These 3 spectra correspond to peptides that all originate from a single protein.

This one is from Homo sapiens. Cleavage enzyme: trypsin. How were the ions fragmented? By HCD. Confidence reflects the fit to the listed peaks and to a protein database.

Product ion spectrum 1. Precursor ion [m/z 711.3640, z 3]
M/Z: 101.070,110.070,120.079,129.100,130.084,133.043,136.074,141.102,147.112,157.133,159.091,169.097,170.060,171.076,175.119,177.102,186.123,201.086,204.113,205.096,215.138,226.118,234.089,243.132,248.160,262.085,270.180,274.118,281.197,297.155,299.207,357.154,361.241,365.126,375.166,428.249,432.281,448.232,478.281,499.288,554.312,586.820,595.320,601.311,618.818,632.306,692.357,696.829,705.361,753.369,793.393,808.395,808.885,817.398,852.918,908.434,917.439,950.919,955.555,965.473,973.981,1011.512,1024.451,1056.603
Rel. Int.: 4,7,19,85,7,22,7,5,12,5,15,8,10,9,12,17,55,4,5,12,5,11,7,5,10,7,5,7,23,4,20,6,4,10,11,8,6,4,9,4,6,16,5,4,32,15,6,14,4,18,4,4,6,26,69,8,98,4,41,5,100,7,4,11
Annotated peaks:
973.98	y16^2
917.44	y15^2
852.92	y14^2
186.12	b2
817.40	y13^2
281.20	b3-H2O
133.04	immonium C(cam)
299.21	b3
753.37	y12^2
632.31	y10^2
696.83	y11^2
175.12	y1
908.43	y15-H2O^2
169.10	b2-NH3
428.25	b4
692.36	y17^3
808.89	y13-NH3^2
243.13	LE internal
141.10	b3-H2O^2
965.47	y16-NH3^2
215.14	LE-CO internal
101.07	immonium Q
705.36	precursor-H2O^3
448.23	y3
499.29	b5
201.09	EA internal
808.40	y13-H2O^2
Assignment: GKLEAQIESLSRENEC[Carbamidomethyl]LR
ID confidence: 99%
Alternatives: nothing close

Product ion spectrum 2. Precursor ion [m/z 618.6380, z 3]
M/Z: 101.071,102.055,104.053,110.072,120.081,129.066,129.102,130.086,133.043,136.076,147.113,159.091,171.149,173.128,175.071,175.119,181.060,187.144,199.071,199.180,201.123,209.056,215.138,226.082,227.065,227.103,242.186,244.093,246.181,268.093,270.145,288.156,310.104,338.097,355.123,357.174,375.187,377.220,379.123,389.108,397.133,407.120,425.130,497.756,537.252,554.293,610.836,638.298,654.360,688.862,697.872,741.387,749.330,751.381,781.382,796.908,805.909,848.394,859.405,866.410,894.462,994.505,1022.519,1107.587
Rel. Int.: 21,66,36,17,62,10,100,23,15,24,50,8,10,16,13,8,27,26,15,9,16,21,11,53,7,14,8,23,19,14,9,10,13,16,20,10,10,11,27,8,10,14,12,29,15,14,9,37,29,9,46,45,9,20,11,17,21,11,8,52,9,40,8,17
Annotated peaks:
129.10	y1-H2O
102.06	a1
226.08	b2-H2O
866.41	y7
147.11	y1
697.87	y12^2
741.39	y13^2
994.51	y8
638.30	y5
104.05	immonium M
654.36	y11^2
497.76	y8^2
187.14	LT-CO internal
244.09	b2
130.09	y1-NH3
805.91	y14^2
751.38	y6
355.12	b3-H2O
246.18	y2
796.91	y14-H2O^2
1107.59	y9
201.12	SL internal
173.13	SL-CO internal
537.25	y4
133.04	immonium C(cam)
554.29	y9^2
175.07	SS internal
848.39	y7-H2O
215.14	LT internal
377.22	y3
375.19	SSSL internal
288.16	SSL internal
688.86	y12-H2O^2
270.15	SSL-H2O internal
610.84	y10^2
242.19	IK internal
227.07	b2-NH3
Assignment: ENESSSLIKDLTC[Carbamidomethyl]MVK
ID confidence: 99%
Alternatives: nothing close

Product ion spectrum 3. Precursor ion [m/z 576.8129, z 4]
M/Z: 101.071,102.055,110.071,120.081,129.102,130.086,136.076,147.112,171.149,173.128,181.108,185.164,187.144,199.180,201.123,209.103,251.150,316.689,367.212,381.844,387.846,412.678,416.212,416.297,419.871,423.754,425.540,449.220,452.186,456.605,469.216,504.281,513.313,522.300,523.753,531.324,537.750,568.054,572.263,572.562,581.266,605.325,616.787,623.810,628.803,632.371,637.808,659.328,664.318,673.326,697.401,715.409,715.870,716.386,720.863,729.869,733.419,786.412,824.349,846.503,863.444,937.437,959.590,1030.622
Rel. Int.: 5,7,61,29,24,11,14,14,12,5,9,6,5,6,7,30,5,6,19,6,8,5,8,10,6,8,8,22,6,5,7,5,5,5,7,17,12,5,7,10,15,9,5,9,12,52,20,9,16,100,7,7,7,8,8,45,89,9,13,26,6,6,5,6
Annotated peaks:
673.33	b12^2
733.42	y6
110.07	immonium H
632.37	y5
729.87	b13^2
209.10	b2
846.50	y7
129.10	y1-H2O
449.22	b12^3
637.81	b11^2
367.21	y6^2
531.32	y4
664.32	b12-H2O^2
581.27	b10^2
147.11	y1
824.35	b7
537.75	b9^2
628.80	b11-H2O^2
130.09	y1-NH3
416.30	y3
181.11	a2
786.41	b14^2
425.54	b11^3
423.75	y7^2
387.85	b10^3
716.39	y6-NH3
720.86	b13-H2O^2
715.41	y6-H2O
469.22	b8^2
102.06	immonium E
201.12	SL internal
572.26	b10-H2O^2
452.19	b4
316.69	y5^2
1030.62	y9
937.44	b8
412.68	b7^2
513.31	y4-H2O
173.13	SL-CO internal
959.59	y8
456.61	y12^3
251.15	IH internal
Assignment: HANEKEDIHSLALLTTDRLK
ID confidence: 99%
Alternatives: nothing close

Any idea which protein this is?
Leucine-rich repeat and coiled-coil domain-containing protein 1 (LRRCC1, Q9C099).

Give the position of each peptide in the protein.
HANEKEDIHSLALLTTDRLK (457-476), ENESSSLIKDLTCMVK (682-697), GKLEAQIESLSRENECLR (785-802).

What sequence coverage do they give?
Coverage: 54 of 1032 residues, 5%.